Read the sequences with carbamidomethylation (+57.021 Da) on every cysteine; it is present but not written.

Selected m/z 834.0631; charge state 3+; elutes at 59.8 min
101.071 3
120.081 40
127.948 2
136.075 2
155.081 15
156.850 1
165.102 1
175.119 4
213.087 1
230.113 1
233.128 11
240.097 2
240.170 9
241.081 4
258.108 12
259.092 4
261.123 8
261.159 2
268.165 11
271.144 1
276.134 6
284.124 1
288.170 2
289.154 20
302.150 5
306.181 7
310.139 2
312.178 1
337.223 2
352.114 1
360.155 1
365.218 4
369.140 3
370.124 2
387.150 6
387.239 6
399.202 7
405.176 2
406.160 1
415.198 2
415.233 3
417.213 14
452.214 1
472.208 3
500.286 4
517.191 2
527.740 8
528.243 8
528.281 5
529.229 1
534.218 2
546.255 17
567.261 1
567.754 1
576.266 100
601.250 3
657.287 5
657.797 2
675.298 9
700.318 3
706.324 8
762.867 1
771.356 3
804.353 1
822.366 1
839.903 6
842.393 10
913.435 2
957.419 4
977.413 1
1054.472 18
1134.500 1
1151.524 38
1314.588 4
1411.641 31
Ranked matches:
1. [+27.9949]-LFQEEFPGIPYPPDAAVECHR (75%)
Neutral mass: 2499.167 Da
Ion assignments:
mz,ion
175.119,y1
312.178,y2
472.208,y3
601.250,y4
700.318,y5
771.356,y6
842.393,y7
957.419,y8
1054.472,y9
527.740,y9^2
1151.524,y10
576.266,y10^2
1314.588,y11
657.797,y11^2
1411.641,y12
706.324,y12^2
762.867,y13^2
839.903,y15^2
913.435,y16^2
289.154,b2
417.213,b3
546.255,b4
675.298,b5
822.366,b6
1134.500,y10-17
567.261,y10-18^2
567.754,y10-17^2
271.144,b2-18
399.202,b3-18
528.243,b4-18
529.229,b4-17
657.287,b5-18
804.353,b6-18
261.159,a2
155.081,int. PG
213.087,int. PD
230.113,int. QE-28
233.128,int. PY-28
240.097,int. QE-18
241.081,int. EE-18
258.108,int. QE
259.092,int. EE
261.123,int. PY
268.165,int. PGI
276.134,int. FQ
284.124,int. PDA
302.150,int. FPG
310.139,int. PPD
365.218,int. PGIP
369.140,int. QEE-18
387.150,int. QEE
405.176,int. FQE
406.160,int. EEF
415.233,int. FPGI
452.214,int. PPDAA
528.281,int. PGIPY
534.218,int. FQEE
101.071,immonium Q
120.081,immonium F
136.075,immonium Y

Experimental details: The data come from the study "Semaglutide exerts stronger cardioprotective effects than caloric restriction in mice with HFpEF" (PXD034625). Sample species: Mus musculus. The sample: material: blood plasma. Proteolytic enzyme: trypsin. Fragmentation mode: HCD.